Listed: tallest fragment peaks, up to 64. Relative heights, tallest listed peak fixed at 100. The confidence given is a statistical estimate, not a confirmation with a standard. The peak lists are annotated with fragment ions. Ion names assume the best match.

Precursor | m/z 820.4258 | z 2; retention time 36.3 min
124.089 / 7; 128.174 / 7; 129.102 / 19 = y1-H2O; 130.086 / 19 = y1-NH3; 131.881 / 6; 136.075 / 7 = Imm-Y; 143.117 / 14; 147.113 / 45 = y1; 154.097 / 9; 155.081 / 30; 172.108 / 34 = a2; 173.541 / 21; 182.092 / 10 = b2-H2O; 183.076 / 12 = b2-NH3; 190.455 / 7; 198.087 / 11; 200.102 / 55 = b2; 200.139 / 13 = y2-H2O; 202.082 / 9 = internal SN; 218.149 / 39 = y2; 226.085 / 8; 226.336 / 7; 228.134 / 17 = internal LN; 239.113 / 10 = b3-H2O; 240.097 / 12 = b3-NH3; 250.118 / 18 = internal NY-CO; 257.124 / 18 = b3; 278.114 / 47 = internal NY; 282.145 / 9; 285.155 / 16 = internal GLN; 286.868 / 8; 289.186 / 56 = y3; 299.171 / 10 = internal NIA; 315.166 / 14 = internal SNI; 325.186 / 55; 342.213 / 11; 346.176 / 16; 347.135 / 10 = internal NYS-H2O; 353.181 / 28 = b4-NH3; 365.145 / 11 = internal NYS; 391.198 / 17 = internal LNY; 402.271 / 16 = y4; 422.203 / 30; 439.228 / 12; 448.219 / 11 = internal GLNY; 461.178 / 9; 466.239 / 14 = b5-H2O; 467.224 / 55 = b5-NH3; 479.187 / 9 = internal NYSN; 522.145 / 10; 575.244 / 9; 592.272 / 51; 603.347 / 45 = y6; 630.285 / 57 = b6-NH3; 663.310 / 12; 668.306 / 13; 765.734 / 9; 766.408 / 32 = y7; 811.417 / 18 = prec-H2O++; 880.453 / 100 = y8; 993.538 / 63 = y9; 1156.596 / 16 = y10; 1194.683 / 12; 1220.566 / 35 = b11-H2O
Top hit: QAGLNYINYSNIAAK
Probability correct: 99%
Alternatives: -
Formula: C73H114N20O23 | Calculated monoisotopic mass: 1638.8366 Da | Mass error: +0.3 ppm | Share of listed intensity explained: 72% | Cleavages seen: 11 of 14 | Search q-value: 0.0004 | Neutral mass: 1638.837 Da | Order not shown by the fragments: Q1-A2, L4-N5, S10-N11

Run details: Peptides were produced with trypsin as the protease. The mass spectrometer used for acquisition was Orbitrap Fusion.